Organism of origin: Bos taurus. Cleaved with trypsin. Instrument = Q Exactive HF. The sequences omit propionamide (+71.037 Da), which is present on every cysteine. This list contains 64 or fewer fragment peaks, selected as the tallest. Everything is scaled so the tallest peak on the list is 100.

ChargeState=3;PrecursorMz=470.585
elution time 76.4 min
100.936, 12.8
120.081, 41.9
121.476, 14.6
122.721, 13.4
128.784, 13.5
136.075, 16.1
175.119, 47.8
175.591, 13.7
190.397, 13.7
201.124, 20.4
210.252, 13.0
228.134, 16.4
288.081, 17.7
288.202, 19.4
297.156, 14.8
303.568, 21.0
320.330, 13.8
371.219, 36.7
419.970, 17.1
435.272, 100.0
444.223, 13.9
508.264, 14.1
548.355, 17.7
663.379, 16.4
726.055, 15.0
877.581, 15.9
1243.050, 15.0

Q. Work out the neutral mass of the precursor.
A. 1408.733 Da [(m/z − 1.00728) × 3].

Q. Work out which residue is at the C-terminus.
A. Arginine (R).

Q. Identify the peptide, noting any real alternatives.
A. LNSFLGDDIFLR
Conf.: almost certain, 99%

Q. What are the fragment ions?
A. {"Imm-F": 120.081, "y1": 175.119, "b2": 228.134, "internal-GDD": 288.081, "y2": 288.202, "b3-H2O": 297.156, "y3": 435.272, "b4-H2O": 444.223, "y4": 548.355, "y5": 663.379}

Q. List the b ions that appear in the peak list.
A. b2.

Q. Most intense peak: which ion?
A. Ion y3 is the peak at m/z 435.272: the last 3 residues (FLR), charge 1+.